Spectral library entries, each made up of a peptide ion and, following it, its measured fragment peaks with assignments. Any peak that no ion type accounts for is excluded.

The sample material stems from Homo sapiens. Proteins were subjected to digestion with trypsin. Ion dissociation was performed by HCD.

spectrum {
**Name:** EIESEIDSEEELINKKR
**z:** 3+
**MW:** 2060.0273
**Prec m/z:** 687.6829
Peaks
175.119   18% y1
189.087   11% internal-ES-CO
199.071   31% internal-ES-H2O
215.139   87% a2
217.082   23% internal-ES
225.123   31% b2-H2O
243.133   14% b2
259.091   4% internal-EE
303.215   4% y2
328.114   15% internal-ESE-H2O
346.127   10% internal-ESE
354.166   21% b3-H2O
372.175   4% b3
441.197   14% b4-H2O
515.307   4% y8²⁺
545.352   24% y4
579.827   5% y9²⁺
623.343   38% y10²⁺
658.436   21% y5
680.855   81% y11²⁺
737.398   85% y12²⁺
771.523   15% y6
792.911   13% y13-H2O²⁺
793.412   16% y13-NH3²⁺
801.922   40% y13²⁺
836.434   4% y14-H2O²⁺
845.436   100% y14²⁺
900.557   17% y7
900.957   29% y15-H2O²⁺
909.957   71% y15²⁺
1029.611   22% y8
1158.646   5% y9
1245.672   9% y10
1360.706   13% y11
}
Confidence in the match: confident

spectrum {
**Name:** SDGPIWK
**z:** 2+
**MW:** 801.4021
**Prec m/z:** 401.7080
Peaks
127.086   5% internal-GP-CO
129.102   35% y1-H2O
130.086   25% y1-NH3
147.113   32% y1
155.081   26% internal-GP
159.091   18% W immonium
175.071   48% a2
183.149   6% internal-PI-CO
203.066   46% b2
211.143   4% internal-PI
242.077   4% b3-H2O
260.086   4% b3
268.164   20% internal-GPI
270.108   4% internal-DGP
272.170   7% y4²⁺
300.680   4% y5²⁺
315.181   5% y2-H2O
316.166   9% y2-NH3
333.192   100% y2
339.128   6% b4-H2O
446.276   18% y3
454.246   16% internal-GPIW
543.326   23% y4
600.343   95% y5
697.366   18% y6-H2O
715.370   35% y6
}
Confidence in the match: confident

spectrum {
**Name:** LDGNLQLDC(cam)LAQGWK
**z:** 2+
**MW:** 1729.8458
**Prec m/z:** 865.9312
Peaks
101.071   15% Q immonium
129.103   25% y1-H2O
130.087   19% y1-NH3
147.113   28% y1
159.092   18% W immonium
172.072   11% internal-GN
201.124   19% a2
228.135   9% internal-NL
229.119   34% b2
242.150   13% internal-LQ
244.108   8% internal-GW
285.156   15% internal-GNL
286.140   12% b3
287.099   33% internal-DGN
333.192   10% y2
372.188   16% a4
382.172   8% b4-H2O
383.156   15% b4-NH3
390.214   40% y3
400.183   51% b4
485.274   15% a5
496.240   16% b5-NH3
501.247   9% y4-NH3
513.268   23% b5
518.273   29% y4
589.310   38% y5
624.300   20% b6-NH3
641.326   9% b6
702.397   15% y6
862.425   30% y7
977.451   82% y8
1090.536   100% y9
1200.593   12% y10-H2O
1201.572   30% y10-NH3
1218.593   58% y10
1331.680   27% y11
}
Confidence in the match: confident